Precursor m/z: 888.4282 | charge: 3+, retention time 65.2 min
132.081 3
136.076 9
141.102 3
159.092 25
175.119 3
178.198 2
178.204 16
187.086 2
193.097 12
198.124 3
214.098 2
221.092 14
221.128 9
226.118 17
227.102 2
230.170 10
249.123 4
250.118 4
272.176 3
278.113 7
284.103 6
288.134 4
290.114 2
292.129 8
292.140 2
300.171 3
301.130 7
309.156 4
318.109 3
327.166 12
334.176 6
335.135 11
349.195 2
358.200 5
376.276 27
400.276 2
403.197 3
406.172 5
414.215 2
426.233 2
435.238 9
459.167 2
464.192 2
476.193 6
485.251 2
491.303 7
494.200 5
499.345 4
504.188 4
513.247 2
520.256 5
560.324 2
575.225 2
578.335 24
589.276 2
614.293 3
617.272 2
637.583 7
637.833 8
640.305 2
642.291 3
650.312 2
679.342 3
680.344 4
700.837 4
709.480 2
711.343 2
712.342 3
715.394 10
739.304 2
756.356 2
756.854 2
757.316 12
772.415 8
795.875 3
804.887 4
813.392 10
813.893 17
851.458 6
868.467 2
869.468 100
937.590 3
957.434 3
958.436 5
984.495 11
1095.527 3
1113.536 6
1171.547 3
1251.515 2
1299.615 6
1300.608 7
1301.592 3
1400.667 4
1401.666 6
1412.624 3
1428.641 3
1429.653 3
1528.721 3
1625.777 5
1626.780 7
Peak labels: 376.276 [y(1)]; 491.303 [y(2)]; 578.335 [y(3)]; 715.394 [y(4)]; 358.200 [y(4)++]; 772.415 [y(5)]; 869.468 [y(6)]; 435.238 [y(6)++]; 984.495 [y(7)]; 1113.536 [y(8)]; 1299.615 [y(9)]; 650.312 [y(9)++]; 1400.667 [y(10)]; 700.837 [y(10)++]; 1528.721 [y(11)]; 1625.777 [y(12)]; 813.392 [y(12)++]; 221.092 [b(2)]; 334.176 [b(3)]; 520.256 [b(4)]; 560.324 [y(3)-H2O]; 349.195 [y(4)-H2O++]; 851.458 [y(6)-H2O]; 426.233 [y(6)-H2O++]; 1095.527 [y(8)-H2O]; 756.356 [y(11)-NH3++]; 617.272 [b(5)-NH3]; 193.097 [a(2)]; 198.124 [internal PQ-CO]; 226.118 [internal PQ]; 250.118 [internal NY-CO]; 272.176 [internal IW-CO]; 278.113 [internal NY]; 288.134 [internal TW]; 292.129 [internal YGA]; 292.140 [internal PGH]; 300.171 [internal IW]; 301.130 [internal WN]; 309.156 [internal PQT-H2O]; 327.166 [internal PQT]; 335.135 [internal NYG]; 406.172 [internal NYGA]; 414.215 [internal IWN]; 464.192 [internal WNY]; 494.200 [internal PGHSD]; 513.247 [internal PQTW]; 642.291 [internal PQTWE]; 757.316 [internal PQTWED]; 136.076 [immonium Y]; 159.092 [immonium W]; 230.170 [cleaved tag]; 756.854 [y(11)-NH3++ isotope]; 813.893 [y(12)++ isotope]; 1300.608 [y(9) isotope]; 1401.666 [y(10) isotope]; 1626.780 [y(12) isotope]
Best match: GYIWNYGAIPQTWEDPGHSDK[TMT6plex]
Confidence: secure, 99%
Alternative assignments: none
Mods: a TMT 6/10/11-plex tag on K21
Mass error: -1.0 ppm
Intensity explained: 76%
Bonds covered: 15 of 20
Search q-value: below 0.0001
Protein match: Inorganic pyrophosphatase (Ppa1, Q9D819)
Position in protein: 89-109
Neutral mass: 2662.263 Da
Order not fixed by the main ion series: G1-Y2, N5-I9

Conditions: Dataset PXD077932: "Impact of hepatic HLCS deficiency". The analysed material came from Mus musculus. Recorded for this sample: run type: fraction series; material: liver; genotype: Hlcs floxed; time: 24 h fasted; tmt mix: eGFP-injected control and iCre-injected Hlcs liver knockout; fraction: 14. The proteins underwent trypsin digestion. MS instrument: Orbitrap Fusion Lumos | fragmentation: HCD.